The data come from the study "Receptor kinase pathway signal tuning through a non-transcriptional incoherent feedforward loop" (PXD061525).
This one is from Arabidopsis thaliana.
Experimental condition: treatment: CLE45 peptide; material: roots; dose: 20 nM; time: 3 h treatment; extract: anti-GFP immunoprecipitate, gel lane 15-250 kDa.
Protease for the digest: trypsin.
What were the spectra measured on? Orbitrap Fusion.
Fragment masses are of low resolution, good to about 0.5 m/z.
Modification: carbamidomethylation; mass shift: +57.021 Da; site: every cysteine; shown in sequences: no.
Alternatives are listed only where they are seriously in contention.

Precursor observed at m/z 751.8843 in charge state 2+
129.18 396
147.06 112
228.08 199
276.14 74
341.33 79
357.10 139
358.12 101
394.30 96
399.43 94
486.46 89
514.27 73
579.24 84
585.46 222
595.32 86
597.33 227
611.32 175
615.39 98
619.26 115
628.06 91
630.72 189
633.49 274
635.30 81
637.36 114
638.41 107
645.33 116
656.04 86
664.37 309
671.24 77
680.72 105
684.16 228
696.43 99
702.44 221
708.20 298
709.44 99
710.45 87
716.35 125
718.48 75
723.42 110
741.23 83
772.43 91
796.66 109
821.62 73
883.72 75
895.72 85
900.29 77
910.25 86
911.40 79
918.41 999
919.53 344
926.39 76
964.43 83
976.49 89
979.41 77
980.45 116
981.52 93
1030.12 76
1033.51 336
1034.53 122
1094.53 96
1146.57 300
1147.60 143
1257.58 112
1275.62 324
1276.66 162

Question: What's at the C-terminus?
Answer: Lysine, written K.

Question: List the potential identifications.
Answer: VKELDPISSEEEK (99%)

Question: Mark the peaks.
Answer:
mz,ion
147.06,y1
276.14,y2
708.20,y6
821.62,y7
918.41,y8
1033.51,y9
1146.57,y10
1275.62,y11
702.44,y12^2+
228.08,b2
357.10,b3
585.46,b5
129.18,y1-18
900.29,y8-18
1257.58,y11-18
664.37,b6-18
919.53,y8 isotope
1034.53,y9 isotope
1147.60,y10 isotope
1276.66,y11 isotope

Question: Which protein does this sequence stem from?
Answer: rRNA methyltransferase 1, mitochondrial (At2g19870, Q8W497), residues 403 to 415 (other genes whose proteins hold it: 3).